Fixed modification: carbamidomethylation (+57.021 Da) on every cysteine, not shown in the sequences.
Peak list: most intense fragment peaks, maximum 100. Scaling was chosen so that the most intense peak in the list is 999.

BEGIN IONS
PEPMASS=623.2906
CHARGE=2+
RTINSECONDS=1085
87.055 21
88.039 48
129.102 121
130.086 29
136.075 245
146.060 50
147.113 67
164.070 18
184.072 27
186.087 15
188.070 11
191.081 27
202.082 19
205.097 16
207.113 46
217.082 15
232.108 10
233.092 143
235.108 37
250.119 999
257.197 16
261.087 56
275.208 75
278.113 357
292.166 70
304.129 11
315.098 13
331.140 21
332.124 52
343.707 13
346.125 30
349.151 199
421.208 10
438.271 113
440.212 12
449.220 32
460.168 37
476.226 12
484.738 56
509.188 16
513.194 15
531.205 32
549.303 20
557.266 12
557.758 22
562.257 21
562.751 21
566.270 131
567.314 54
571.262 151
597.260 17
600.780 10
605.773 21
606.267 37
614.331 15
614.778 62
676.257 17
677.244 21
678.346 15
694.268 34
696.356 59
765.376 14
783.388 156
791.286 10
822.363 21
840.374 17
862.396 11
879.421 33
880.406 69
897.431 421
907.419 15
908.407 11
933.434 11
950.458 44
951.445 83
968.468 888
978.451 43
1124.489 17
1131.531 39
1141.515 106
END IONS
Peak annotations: y1 147.11; y2 275.21; y3 438.27; y4 567.31; y5 696.36; y6 783.39; y7 897.43; y7++ 449.22; y8 968.47; y8++ 484.74; y9 1131.53; y9++ 566.27; b2 278.11; b3 349.15; y1-H2O 129.10; y1-NH3 130.09; y2-H2O 257.20; y4-H2O 549.30; y5-H2O 678.35; y6-H2O 765.38; y7-H2O 879.42; y7-NH3 880.41; y7-H2O++ 440.21; y8-H2O 950.46; y8-NH3 951.45; y8-NH3++ 476.23; y9-H2O++ 557.27; y9-NH3++ 557.76; b2-NH3 261.09; b3-H2O 331.14; b3-NH3 332.12; b7-NH3 791.29; a1 87.06; a2 250.12; prec-NH3++ 614.78; int. NS-H2O 184.07; int. AN 186.09; int. NS 202.08; int. YA-CO 207.11; int. SE 217.08; int. YA 235.11; int. YK 292.17; int. SEE 346.13; int. EYK 421.21; int. NSEE 460.17; int. SEEY 509.19; immonium Y 136.08
Likeliest peptide: NYANSEEYKK
Confidence: almost certain
Chemical formula: C54H80N14O20; Monoisotopic mass: 1244.5673 Da; Explained intensity: 83%

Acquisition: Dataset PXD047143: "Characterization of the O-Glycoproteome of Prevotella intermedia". The analysed material came from Prevotella intermedia ATCC 25611 = DSM 20706. Sample details: strain: ATCC 25611. Protein digestion was performed with trypsin. Acquired on Orbitrap Fusion Lumos.